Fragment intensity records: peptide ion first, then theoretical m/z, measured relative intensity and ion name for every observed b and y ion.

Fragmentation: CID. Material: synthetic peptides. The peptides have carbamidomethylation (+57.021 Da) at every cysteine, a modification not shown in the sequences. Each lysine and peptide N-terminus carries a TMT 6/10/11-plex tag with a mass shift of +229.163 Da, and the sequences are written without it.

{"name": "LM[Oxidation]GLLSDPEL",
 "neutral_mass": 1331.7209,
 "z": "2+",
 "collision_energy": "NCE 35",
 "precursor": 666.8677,
 "mass_to_charge": [343.254,358.197,473.224,490.290,547.311,560.256,660.395,673.340,773.479,843.446,860.511,975.538,990.481,1072.591,1201.634],
 "I": [3,66,18,2,2,19,10,5,33,2,23,100,1,1,4],
 "ann": ["b1","y3","y4","b2","b3","y5","b4","y6","b5","y8","b6","b7","y9","b8","b9"]}

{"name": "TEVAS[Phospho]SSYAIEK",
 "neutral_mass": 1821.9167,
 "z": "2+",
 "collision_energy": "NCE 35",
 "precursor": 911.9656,
 "mass_to_charge": [331.218,376.276,460.260,505.318,559.329,597.286,618.402,630.366,632.805,682.339,689.440,797.364,852.503,884.396,939.535,1026.567,1134.492,1193.565,1205.529,1264.602,1318.613,1363.671,1447.656,1492.713],
 "I": [6,100,36,38,36,2,26,32,6,18,32,28,32,64,16,56,4,14,8,14,10,6,30,2],
 "ann": ["b1","y1","b2","y2","b3","y8++","y3","b4","y9++","y10++","y4","b5","y5","b6","y6","y7","b8","y8","b9","y9","b10","y10","b11","y11"]}

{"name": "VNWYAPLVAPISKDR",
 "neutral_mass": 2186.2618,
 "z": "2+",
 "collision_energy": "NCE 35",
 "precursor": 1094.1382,
 "mass_to_charge": [329.239,443.282,629.361,647.404,662.911,698.430,734.436,779.961,792.424,847.520,863.461,873.001,930.022,944.573,949.569,960.514,1007.082,1015.610,1073.598,1114.678,1172.667,1227.762,1243.704,1324.815,1395.852,1453.840,1540.873,1558.915,1744.995,1859.038],
 "I": [4,15,31,1,3,3,6,1,62,3,72,2,6,33,2,3,24,48,10,10,23,5,17,100,47,2,2,20,6,12],
 "ann": ["b1","b2","b3","y3","y10++","y11++","y4","y12++","b4","y5","b5","y13++","y14++","y6","b13++","b6","b14++","y7","b7","y8","b8","y9","b9","y10","y11","b11","b12","y12","y13","y14"]}

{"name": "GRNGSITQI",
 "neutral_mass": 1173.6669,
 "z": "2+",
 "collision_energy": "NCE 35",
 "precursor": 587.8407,
 "mass_to_charge": [260.160,307.682,351.198,361.208,407.740,443.293,444.749,458.264,474.292,522.293,557.336,561.324,701.389,814.473,888.490,915.521,1043.579],
 "I": [2,2,7,7,12,5,7,26,5,100,17,2,5,14,2,12,2],
 "ann": ["y2","b4++","b5++","y3","b6++","b2","y8++","b7++","y4","b8++","b3","y5","b5","b6","y8","b7","b8"]}

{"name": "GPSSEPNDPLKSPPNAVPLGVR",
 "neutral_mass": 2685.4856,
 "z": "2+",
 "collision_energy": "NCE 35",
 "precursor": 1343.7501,
 "mass_to_charge": [541.346,558.308,640.414,687.351,711.451,732.448,837.517,898.447,952.052,1000.578,1013.474,1019.600,1024.047,1065.099,1073.581,1106.632,1108.615,1122.107,1152.131,1178.649,1200.658,1207.160,1223.611,1256.694,1463.890,1580.868,1667.901,1674.026,1789.053,1976.049,2000.149],
 "I": [6,2,2,12,1,1,10,3,3,9,79,22,3,2,5,11,2,2,2,4,7,1,3,4,3,8,12,100,2,2,6],
 "ann": ["y5","b4","y6","b5","y7","y12++","y14++","b7","y16++","y17++","b8","y10","b16++","y18++","b17++","y11","y19++","b18++","y20++","b19++","y21++","b20++","b10","b21++","y12","b11","b12","y14","y15","b15","y17"]}